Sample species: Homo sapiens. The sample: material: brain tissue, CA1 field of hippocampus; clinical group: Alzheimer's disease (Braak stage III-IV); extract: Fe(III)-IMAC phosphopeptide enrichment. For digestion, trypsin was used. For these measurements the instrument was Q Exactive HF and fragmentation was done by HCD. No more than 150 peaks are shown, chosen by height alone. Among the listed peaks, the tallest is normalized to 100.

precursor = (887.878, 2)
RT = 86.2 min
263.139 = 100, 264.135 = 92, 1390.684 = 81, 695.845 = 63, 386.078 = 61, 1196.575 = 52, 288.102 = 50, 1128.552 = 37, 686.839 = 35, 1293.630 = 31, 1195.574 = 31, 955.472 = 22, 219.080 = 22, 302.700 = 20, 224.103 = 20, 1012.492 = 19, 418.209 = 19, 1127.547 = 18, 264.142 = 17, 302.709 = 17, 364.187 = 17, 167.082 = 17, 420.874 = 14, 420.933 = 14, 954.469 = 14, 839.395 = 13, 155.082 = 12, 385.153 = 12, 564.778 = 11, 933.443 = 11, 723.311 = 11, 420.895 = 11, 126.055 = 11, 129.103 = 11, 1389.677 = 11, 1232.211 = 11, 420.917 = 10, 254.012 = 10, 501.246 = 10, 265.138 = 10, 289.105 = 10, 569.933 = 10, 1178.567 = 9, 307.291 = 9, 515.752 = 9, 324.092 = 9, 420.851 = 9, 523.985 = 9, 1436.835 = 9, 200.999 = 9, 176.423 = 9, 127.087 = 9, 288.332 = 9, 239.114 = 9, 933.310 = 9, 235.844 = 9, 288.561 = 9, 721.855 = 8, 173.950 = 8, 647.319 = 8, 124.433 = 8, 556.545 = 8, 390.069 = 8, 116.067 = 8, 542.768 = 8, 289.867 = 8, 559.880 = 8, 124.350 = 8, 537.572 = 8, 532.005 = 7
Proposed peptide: M[Oxidation]AS[Phospho]PPPSGPPSATHTPF
Estimated confidence: secure, 99%
Other contenders: none close
Modifications: oxidation on M1 and phosphorylation on S3
Species: Homo sapiens
Cleavage: one end was not made by the enzyme
Stretches of unproven order: M1-A2, P6-G8, P9-T13, P16-F17
Ion assignments:
155.082  b2-CH4SO
219.080  b2
263.139  y2
264.142  y2 isotope
288.102  b3-H3PO4
289.105  b3-H3PO4 isotope
364.187  y3
385.153  b4-H3PO4
386.078  b3
501.246  y4
723.311  b8-H3PO4
954.469  y9
1195.574  y12
1389.677  y14